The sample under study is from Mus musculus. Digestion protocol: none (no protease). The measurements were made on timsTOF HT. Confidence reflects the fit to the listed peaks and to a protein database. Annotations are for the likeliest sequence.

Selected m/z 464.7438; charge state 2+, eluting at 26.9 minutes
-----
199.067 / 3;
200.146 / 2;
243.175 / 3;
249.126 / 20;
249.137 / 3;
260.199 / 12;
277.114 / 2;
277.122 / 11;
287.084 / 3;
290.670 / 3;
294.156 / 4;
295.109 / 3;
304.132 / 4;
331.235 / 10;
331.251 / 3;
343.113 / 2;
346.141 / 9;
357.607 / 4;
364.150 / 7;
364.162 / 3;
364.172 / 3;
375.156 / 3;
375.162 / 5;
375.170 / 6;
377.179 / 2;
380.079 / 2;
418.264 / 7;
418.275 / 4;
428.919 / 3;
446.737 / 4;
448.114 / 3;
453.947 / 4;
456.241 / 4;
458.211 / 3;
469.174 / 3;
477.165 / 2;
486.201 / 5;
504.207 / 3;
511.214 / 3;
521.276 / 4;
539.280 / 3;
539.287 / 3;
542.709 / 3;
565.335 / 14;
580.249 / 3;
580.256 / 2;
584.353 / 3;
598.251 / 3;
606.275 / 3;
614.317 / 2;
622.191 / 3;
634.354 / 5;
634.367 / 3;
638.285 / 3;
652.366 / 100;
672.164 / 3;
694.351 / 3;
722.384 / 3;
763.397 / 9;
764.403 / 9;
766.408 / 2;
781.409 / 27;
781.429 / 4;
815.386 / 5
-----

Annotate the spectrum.
260.199 → y2 +KL
331.235 → y3 +A
418.264 → y4 +S
565.335 → y5 +F
652.366 → y6 +S
781.409 → y7 +E
277.122 → b2 +FE
364.150 → b3 +S
511.214 → b4 +F
598.251 → b5 +S
243.175 → y2-NH3
634.354 → y6-H2O
763.397 → y7-H2O
346.141 → b3-H2O
580.249 → b5-H2O
249.126 → a2

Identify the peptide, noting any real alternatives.
- FESFSAKL (confidence 0.99)

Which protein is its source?
Peroxisomal 2,4-dienoyl-CoA reductase [(3E)-enoyl-CoA-producing] (Decr2, Q9WV68), residues 285 to 292.

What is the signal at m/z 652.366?
At m/z 652.366: y6, corresponding to the last 6 residues (SFSAKL), charge 1+.

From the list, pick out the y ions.
y2, y3, y4, y5, y6 and y7.